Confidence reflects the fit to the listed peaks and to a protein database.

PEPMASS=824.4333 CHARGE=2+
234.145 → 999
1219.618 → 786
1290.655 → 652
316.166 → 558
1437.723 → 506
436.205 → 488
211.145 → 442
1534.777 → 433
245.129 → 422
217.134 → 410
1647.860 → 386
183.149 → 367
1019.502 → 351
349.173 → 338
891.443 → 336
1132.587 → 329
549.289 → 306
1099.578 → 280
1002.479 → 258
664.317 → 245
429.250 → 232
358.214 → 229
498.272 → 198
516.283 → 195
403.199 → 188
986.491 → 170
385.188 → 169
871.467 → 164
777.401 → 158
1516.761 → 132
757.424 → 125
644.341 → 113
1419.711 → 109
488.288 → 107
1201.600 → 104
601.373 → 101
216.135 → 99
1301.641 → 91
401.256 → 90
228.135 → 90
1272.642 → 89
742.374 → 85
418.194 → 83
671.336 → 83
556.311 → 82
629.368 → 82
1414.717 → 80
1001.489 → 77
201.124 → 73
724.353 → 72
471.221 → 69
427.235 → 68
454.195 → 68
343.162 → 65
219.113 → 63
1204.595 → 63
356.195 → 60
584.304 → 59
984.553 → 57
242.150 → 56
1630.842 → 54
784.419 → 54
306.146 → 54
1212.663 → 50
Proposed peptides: {"LPFASLQNLDISN(deam)SK": 0.99}
PTMs: deamidation on N13 | Calculated monoisotopic mass: 1646.8516 Da | Measured neutral mass: 1646.852 Da | Residues the ladder does not order: S14-K15
Assigned peaks: y2 (234.145), y3 (349.173), y4 (436.205), y5 (549.289), y6 (664.317), y7 (777.401), y8 (891.443), y9 (1019.502), y10 (1132.587), y11 (1219.618), y12 (1290.655), y13 (1437.723), y14 (1534.777), b2 (211.145), b3 (358.214), b4 (429.250), b5 (516.283), b6 (629.368), b7 (757.424), b8 (871.467), b9 (984.553), b10 (1099.578), b11 (1212.663), b13 (1414.717), y2-H2O (216.135), y4-H2O (418.194), y9-H2O (1001.489), y9-NH3 (1002.479), y11-H2O (1201.600), y12-H2O (1272.642), y13-H2O (1419.711), y14-H2O (1516.761), b5-H2O (498.272), a2 (183.149), a4 (401.256), a5 (488.288), a6 (601.373), precursor (1647.860), SL internal (201.124), PF-CO internal (217.134), FA internal (219.113), NL internal (228.135), LQ internal (242.150), PF internal (245.129), FAS internal (306.146), PFA internal (316.166), NLD internal (343.162), LQN internal (356.195), PFAS internal (403.199), QNLD internal (471.221), PFASLQ internal (644.341)

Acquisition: Sampled organism(s): Saccharomyces cerevisiae. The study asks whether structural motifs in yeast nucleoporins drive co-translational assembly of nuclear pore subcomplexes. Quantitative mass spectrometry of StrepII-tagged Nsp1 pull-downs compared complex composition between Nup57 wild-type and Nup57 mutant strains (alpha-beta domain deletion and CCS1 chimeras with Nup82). Strep-Tactin affinity pull-down eluates reduced (TCEP), alkylated (IAA), S-trap tryptic digestion, OASIS desalting; nano-LC C18 (50 cm) 90 min gradient, data-dependent HCD on Orbitrap Fusion Lumos. Digestion: trypsin. Measurements were performed with Orbitrap Fusion Lumos as the instrument. Multiply charged fragments may be listed at their singly charged m/z, since the data were charge-deconvoluted.